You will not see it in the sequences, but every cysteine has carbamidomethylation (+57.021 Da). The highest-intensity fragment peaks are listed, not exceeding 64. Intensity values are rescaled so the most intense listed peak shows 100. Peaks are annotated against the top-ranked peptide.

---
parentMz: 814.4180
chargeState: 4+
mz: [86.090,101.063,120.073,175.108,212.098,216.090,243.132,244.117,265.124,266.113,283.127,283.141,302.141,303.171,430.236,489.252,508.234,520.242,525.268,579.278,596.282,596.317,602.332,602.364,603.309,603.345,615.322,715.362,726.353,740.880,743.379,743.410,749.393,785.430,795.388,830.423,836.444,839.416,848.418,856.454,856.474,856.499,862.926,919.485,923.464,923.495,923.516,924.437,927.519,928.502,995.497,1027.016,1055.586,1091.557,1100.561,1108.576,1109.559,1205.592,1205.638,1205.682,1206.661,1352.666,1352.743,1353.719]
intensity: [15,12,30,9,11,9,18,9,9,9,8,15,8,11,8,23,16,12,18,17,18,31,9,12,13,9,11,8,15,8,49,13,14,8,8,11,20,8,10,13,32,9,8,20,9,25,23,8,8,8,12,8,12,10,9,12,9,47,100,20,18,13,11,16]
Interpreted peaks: 489.252 -> y3 | 602.332 -> y4 | 836.444 -> y6 | 923.464 -> y7 | 1205.592 -> y10 | 603.309 -> y10(2+) | 1352.666 -> y11 | 740.880 -> y12(2+) | 862.926 -> y14(2+) | 1027.016 -> y17(2+) | 1100.561 -> y18(2+) | 283.141 -> b3 | 525.268 -> b5 | 743.379 -> b7 | 856.454 -> b8 | 1091.557 -> y18-H2O(2+) | 266.113 -> b3-NH3 | 508.234 -> b5-NH3 | 579.278 -> b6-NH3 | 726.353 -> b7-NH3 | 839.416 -> b8-NH3 | 520.242 -> internal EDKF
First choice: NPALEAFLAQFSQLEDKFPGQSSFLWQR
Confidence: 0.99
Modified residues: none; Bond coverage: 14 of 27; Protein's organism: Homo sapiens; Order not shown by the fragments: N1-A3, L4-E5, A6-F7, A9-Q10, S12-L14, E15-D16, P19-Q21, S23-F24, W26-R28

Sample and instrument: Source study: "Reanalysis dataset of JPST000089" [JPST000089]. The sample analysed here came from Homo sapiens. Recorded for this sample: strain: TIG-120; material: dermal fibroblast cells. The protease here was trypsin. Instrument | TripleTOF 5600.